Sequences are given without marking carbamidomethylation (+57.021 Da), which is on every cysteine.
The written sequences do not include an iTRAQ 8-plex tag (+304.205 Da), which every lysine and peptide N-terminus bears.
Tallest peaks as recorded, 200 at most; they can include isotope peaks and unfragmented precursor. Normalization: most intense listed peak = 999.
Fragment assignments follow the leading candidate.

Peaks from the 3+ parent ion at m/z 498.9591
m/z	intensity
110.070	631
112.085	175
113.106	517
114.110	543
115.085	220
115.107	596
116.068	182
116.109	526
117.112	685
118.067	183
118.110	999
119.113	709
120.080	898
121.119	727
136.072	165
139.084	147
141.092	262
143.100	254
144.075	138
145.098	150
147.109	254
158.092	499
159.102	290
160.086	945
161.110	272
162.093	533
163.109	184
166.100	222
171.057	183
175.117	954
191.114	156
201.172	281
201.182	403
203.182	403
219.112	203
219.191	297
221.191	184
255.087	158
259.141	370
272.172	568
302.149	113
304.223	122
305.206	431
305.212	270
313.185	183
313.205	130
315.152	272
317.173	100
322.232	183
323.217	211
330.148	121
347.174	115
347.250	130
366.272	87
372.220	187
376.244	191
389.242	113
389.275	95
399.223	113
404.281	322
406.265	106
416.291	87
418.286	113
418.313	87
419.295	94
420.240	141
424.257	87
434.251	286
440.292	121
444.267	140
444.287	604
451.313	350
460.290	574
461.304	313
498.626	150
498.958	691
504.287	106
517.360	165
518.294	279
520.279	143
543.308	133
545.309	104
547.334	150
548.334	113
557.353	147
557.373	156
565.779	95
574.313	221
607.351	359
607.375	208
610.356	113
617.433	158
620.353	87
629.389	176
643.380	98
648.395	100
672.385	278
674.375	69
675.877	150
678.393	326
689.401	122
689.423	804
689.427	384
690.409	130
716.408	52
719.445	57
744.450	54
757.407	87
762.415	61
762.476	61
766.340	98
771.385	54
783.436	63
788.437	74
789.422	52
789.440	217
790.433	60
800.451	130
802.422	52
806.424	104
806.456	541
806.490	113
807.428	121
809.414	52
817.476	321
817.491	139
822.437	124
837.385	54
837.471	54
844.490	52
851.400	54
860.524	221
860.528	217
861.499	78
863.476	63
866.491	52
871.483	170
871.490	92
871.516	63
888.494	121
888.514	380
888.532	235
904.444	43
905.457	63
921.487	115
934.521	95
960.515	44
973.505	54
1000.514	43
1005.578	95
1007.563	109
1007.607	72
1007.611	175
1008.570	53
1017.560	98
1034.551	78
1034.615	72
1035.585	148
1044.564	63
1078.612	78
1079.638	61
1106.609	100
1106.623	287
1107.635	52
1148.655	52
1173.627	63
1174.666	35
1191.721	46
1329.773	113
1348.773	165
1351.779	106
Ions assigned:
m/z 175.117: y(1) +R
m/z 389.242: y(3) +LT
m/z 460.290: y(4) +A
m/z 607.351: y(5) +F
m/z 678.393: y(6) +A
m/z 806.456: y(7) +Q
m/z 921.487: y(8) +D
m/z 1034.551: y(9) +I
m/z 461.304: b(1) +R
m/z 689.423: b(3) +ID
m/z 817.476: b(4) +Q
m/z 888.514: b(5) +A
m/z 1035.585: b(6) +F
m/z 518.294: b(6)(2+)
m/z 1106.623: b(7) +A
m/z 610.356: b(8)(2+) +L
m/z 158.092: y(1)-17
m/z 259.141: y(2)-17
m/z 372.220: y(3)-17
m/z 788.437: y(7)-18
m/z 789.440: y(7)-17
m/z 904.444: y(8)-17
m/z 557.373: b(2)-17
m/z 672.385: b(3)-17
m/z 800.451: b(4)-17
m/z 871.483: b(5)-17
m/z 1017.560: b(6)-18
m/z 545.309: b(7)-17(2+)
m/z 860.524: a(5)
m/z 498.958: parent(3+)
m/z 305.212: intact tag
m/z 113.106: reporter ion
m/z 114.110: reporter ion
m/z 115.107: reporter ion
m/z 116.109: reporter ion
m/z 117.112: reporter ion
m/z 118.110: reporter ion
m/z 119.113: reporter ion
m/z 121.119: reporter ion
m/z 1107.635: b(7)+i
Candidates, best first:
1. RIDQAFALTR (very high)
Chemical formula: C59[13C]7H111N20[15N]O18 | Theoretical neutral mass: 1493.8621 Da | Precursor mass error: -4.4 ppm | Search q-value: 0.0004 | Protein match: Cysteine sulfinic acid decarboxylase (Csad, Q9DBE0) | Location: 380-389 | Taxon: Mus musculus | Residues the ladder does not order: none

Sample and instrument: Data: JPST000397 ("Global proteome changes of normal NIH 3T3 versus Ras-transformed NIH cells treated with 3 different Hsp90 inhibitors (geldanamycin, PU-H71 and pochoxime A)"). organism=Mus musculus. Sample details: material: cultured fibroblast cells; time: 24 h treatment; medium: DMEM with 10% fetal bovine serum; mixed in run: normal NIH-3T3 and Ras-transformed NIH-3T3 cells treated with vehicle (DMSO), geldanamycin, PU-H71 or pochoxime A. Digestion enzyme: trypsin. MS used: TripleTOF 5600.